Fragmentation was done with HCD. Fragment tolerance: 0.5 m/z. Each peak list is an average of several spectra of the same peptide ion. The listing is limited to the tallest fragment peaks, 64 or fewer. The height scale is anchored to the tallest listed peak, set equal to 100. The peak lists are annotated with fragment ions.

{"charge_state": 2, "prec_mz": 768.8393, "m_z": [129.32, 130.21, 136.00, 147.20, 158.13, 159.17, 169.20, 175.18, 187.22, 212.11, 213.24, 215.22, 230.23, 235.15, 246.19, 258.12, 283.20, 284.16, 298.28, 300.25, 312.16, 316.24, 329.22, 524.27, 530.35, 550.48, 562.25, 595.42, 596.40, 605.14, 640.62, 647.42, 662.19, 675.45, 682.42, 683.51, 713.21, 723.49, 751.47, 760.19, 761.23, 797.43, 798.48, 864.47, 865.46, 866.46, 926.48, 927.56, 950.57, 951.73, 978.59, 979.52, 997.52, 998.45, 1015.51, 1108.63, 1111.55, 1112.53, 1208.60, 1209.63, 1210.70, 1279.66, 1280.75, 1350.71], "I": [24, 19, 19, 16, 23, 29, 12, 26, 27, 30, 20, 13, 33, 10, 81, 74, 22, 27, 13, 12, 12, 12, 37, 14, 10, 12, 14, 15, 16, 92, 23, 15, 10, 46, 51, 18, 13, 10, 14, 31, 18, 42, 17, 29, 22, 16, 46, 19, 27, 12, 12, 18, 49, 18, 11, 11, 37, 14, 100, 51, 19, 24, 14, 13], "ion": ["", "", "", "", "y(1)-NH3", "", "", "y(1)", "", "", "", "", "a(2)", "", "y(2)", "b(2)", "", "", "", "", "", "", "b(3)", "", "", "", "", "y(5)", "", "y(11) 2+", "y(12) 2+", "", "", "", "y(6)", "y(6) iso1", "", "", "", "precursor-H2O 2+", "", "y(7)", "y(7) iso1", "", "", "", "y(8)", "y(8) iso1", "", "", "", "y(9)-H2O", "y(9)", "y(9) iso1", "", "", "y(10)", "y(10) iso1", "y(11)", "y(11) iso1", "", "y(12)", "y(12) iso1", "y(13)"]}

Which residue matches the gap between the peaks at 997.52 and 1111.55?
The observed gap, 114.03, agrees with the residue mass of asparagine (N), 114.04.

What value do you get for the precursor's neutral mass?
Take the m/z, subtract 1.00728, multiply what remains by 2, and you get 1535.664 Da.

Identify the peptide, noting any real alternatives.
  WAAPNAEDSFSDAR [very high]

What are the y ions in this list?
y1, y2, y5, y6, y7, y8, y9, y10, y11, y12 and y13.